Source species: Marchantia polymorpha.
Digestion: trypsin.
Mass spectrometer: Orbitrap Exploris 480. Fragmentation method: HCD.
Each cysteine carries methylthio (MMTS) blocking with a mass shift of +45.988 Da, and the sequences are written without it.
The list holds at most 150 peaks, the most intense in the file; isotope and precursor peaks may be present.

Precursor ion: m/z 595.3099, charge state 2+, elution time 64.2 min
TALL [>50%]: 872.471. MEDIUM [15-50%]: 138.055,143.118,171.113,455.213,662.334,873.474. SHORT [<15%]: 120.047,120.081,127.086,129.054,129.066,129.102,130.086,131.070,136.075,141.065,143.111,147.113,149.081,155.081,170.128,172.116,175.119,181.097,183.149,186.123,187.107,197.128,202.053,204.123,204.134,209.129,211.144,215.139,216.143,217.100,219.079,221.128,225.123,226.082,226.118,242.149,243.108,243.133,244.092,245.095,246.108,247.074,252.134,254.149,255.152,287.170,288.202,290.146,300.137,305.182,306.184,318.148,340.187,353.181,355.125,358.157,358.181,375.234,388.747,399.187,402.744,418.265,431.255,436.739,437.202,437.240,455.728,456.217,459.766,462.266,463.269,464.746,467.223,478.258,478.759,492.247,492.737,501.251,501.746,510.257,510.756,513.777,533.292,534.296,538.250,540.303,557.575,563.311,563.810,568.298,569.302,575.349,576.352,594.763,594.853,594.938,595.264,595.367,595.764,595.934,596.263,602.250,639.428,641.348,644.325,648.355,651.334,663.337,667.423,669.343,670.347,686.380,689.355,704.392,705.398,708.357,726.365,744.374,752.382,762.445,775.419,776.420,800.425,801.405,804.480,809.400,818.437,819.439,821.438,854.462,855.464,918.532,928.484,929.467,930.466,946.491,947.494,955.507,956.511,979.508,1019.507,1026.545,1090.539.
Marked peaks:
- 147.113: y1+
- 204.134: y2+
- 305.182: y3+
- 418.265: y4+
- 533.292: y5+
- 662.334: y6+
- 775.419: y7+
- 872.471: y8+
- 436.739: y8++
- 1019.507: y9+
- 510.257: y9++
- 1090.539: y10+
- 171.113: b2+
- 318.148: b3+
- 129.102: y1-H2O+
- 130.086: y1-NH3+
- 186.123: y2-H2O+
- 187.107: y2-NH3+
- 287.170: y3-H2O+
- 644.325: y6-H2O+
- 854.462: y8-H2O+
- 955.507: y9-CH4SO+
- 478.258: y9-CH4SO++
- 501.251: y9-H2O++
- 501.746: y9-NH3++
- 1026.545: y10-CH4SO+
- 254.149: b3-CH4SO+
- 300.137: b3-H2O+
- 708.357: b7-CH4SO+
- 821.438: b8-CH4SO+
- 979.508: b10-CH4SO+
- 143.118: a2+
- 563.311: parent-CH4SO++
- 183.149: int. PL-CO
- 197.128: int. IT-H2O
- 211.144: int. PL
- 215.139: int. IT
- 217.100: int. M(ox)P-CO
- 219.079: int. AM(ox)
- 225.123: int. LE-H2O
- 243.133: int. LE
- 245.095: int. M(ox)P
- 340.187: int. PLE
- 358.157: int. LED
- 358.181: int. M(ox)PL
- 455.213: int. PLED
- 568.298: int. PLEDI
- 669.343: int. PLEDIT
- 172.116: b2+ 13C
- 216.143: int. IT 13C
- 255.152: b3-CH4SO+ 13C
- 306.184: y3+ 13C
- 437.240: y8++ 13C
- 456.217: int. PLED 13C
- 478.759: y9-CH4SO++ 13C
- 510.756: y9++ 13C
- 534.296: y5+ 13C
- 563.810: parent-CH4SO++ 13C
- 569.302: int. PLEDI 13C
- 663.337: y6+ 13C
- 670.347: int. PLEDIT 13C
- 776.420: y7+ 13C
- 855.464: y8-H2O+ 13C
- 873.474: y8+ 13C
- 956.511: y9-CH4SO+ 13C
Assignment: VAM(ox)PLEDITGK
Probability correct: 99%
Also possible: none
PTMs: oxidation on M3
Chemical formula: C51H88N12O18S
Error: -0.7 ppm
Share of listed intensity explained: 66%
Cleavages seen: 10 of 10
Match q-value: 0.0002
Source protein: LysM domain-containing protein (AXG93_4448s1050, A0A176VD03)
Protein positions: 1335-1345
Protein's organism: Marchantia polymorpha
Precursor neutral mass: 1188.605 Da
Specificity: one end was not made by the enzyme